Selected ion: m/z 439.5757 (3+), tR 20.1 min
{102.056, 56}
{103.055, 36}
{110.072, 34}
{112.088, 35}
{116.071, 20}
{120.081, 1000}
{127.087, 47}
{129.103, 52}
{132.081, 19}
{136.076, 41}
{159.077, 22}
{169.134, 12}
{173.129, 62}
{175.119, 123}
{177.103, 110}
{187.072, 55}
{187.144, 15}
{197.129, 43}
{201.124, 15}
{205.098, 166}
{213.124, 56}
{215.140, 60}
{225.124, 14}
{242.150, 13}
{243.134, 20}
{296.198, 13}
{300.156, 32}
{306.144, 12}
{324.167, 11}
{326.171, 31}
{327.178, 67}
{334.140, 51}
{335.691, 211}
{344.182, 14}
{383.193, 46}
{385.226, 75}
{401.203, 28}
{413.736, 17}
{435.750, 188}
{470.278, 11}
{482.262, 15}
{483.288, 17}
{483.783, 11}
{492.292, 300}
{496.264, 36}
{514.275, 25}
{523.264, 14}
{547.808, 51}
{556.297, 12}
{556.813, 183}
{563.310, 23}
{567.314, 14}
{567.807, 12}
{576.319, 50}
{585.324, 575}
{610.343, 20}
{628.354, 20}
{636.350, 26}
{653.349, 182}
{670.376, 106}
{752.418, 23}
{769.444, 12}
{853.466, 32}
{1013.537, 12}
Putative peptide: FGELTVPQNRR
Reliability: 0.99
Theoretical neutral mass: 1315.6997 Da
Share of listed intensity explained: 87%
Backbone bonds with an ion: 7 of 10
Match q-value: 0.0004
Protein match: Phosphoribosylformylglycinamidine synthase subunit PurL (purL, A0A0S4KUH1)
Position in protein: 130-140
Taxon: Candidatus Nitrospira
Residues the ladder does not order: P7-R10
Fragment annotation:
ion	m/z
y1	175.119
y5	670.376
y5²⁺	335.691
y6	769.444
y6²⁺	385.226
y7²⁺	435.750
y8²⁺	492.292
y9²⁺	556.813
y10²⁺	585.324
b2	205.098
b3	334.140
y4-NH3	556.297
y5-NH3	653.349
y5-NH3²⁺	327.178
y6-NH3	752.418
y7-NH3	853.466
y8-H2O²⁺	483.288
y8-NH3²⁺	483.783
y9-H2O²⁺	547.808
y10-H2O²⁺	576.319
a2	177.103
a3	306.144
int GE-CO	159.077
int VP-CO	169.134
int TV-CO	173.129
int GE	187.072
int LT-CO	187.144
int VP	197.129
int TV	201.124
int LT	215.140
int EL-H2O	225.124
int EL	243.134
int GEL	300.156
int ELT-H2O	326.171
int ELT	344.182
int GELT	401.203
int PQNR	496.264
E immonium	102.056
R-NH3 immonium	112.088
F immonium	120.081

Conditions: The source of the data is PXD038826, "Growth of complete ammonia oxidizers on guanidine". The sample analysed here came from Candidatus Nitrospira inopinata. The digestion used trypsin. Setup: Q Exactive HF, HCD.